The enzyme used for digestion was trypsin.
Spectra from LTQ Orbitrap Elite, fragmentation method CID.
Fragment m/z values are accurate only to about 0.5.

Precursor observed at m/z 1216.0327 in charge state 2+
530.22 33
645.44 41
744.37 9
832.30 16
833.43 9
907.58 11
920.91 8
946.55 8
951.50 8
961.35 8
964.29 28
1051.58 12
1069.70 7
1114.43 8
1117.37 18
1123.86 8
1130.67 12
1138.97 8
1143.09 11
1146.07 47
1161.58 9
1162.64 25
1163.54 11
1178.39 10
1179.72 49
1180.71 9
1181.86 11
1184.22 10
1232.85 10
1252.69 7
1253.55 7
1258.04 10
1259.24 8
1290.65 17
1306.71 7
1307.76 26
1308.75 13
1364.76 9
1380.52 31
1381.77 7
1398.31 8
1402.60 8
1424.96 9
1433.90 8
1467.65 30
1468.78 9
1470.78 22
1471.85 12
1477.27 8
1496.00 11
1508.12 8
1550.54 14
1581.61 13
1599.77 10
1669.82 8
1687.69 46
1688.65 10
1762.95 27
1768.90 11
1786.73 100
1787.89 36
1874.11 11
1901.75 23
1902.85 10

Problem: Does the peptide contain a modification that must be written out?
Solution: Yes. On the peptide: cyclisation to pyroglutamate on the N-terminus.

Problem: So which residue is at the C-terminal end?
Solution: Lysine, symbol K.

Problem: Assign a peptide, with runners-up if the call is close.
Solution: (pyro)-QDIAEEYEYQQSGYVDPNTAK
Reliability: 99%
Other possibilities: none in contention

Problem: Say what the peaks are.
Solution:
ion	m/z
y5	530.22
y6	645.44
y7	744.37
b7	832.30
b7 13C	833.43
y8	907.58
y16^2 or y9-H2O	946.55
b8	961.35
y9	964.29
y10	1051.58
y11-H2O	1161.58
y11-NH3	1162.64
y11-NH3 13C	1163.54
y11	1179.72
y11 13C	1180.71
b10	1252.69
b10 13C	1253.55
y12-NH3	1290.65
y12	1307.76
y12 13C	1308.75
b11	1380.52
b12	1467.65
b12 13C	1468.78
y13	1470.78
y13 13C	1471.85
y14	1599.77
b14-H2O	1669.82
b14	1687.69
b14 13C	1688.65
y15	1762.95
b15-H2O	1768.90
b15	1786.73
b15 13C	1787.89
b16	1901.75
b16 13C	1902.85

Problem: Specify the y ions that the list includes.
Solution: y5, y6, y7, y8, y9, y10, y11, y12, y13, y14 and y15.

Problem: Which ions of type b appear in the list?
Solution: b7, b8, b10, b11, b12, b14, b15 and b16.

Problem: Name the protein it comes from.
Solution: Penicillin-binding protein activator LpoB (MXAN_5684, Q1D0K1, Myxococcus xanthus), residues 118 to 138.